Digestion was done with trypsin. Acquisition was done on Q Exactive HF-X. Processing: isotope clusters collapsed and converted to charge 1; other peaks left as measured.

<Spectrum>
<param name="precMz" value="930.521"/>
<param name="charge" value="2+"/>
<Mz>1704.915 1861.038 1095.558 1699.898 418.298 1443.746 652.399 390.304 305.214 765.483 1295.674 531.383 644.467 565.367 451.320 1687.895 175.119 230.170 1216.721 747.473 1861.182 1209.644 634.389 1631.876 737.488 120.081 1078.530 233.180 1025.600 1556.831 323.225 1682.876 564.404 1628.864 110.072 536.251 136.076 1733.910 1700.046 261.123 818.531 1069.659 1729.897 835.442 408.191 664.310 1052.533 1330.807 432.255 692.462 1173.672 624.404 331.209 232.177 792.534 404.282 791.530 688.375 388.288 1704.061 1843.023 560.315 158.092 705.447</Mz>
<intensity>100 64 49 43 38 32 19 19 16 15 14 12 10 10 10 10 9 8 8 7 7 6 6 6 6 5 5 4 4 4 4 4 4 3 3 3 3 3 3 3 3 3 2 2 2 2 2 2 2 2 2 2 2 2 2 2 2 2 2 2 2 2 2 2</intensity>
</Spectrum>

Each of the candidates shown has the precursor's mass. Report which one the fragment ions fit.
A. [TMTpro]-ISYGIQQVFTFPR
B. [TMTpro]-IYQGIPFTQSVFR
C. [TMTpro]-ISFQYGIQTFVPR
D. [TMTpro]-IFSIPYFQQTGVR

D ([TMTpro]-IFSIPYFQQTGVR). Matched b and y ion counts: 2 for A, 2 for B, 3 for C and 13 for D.

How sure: 99%
Peak annotations: [(175.119, "y1"), (331.209, "y3"), (432.255, "y4"), (560.315, "y5"), (688.375, "y6"), (835.442, "y7"), (1095.558, "y9"), (1295.674, "y11"), (418.298, "b1"), (565.367, "b2"), (652.399, "b3"), (765.483, "b4"), (1025.600, "b6"), (158.092, "y1-NH3"), (1078.530, "y9-NH3"), (634.389, "b3-H2O"), (747.473, "b4-H2O"), (390.304, "a1"), (624.404, "a3"), (737.488, "a4"), (408.191, "internal PYF"), (536.251, "internal PYFQ"), (664.310, "internal PYFQQ"), (120.081, "immonium F"), (136.076, "immonium Y"), (305.214, "whole tag")]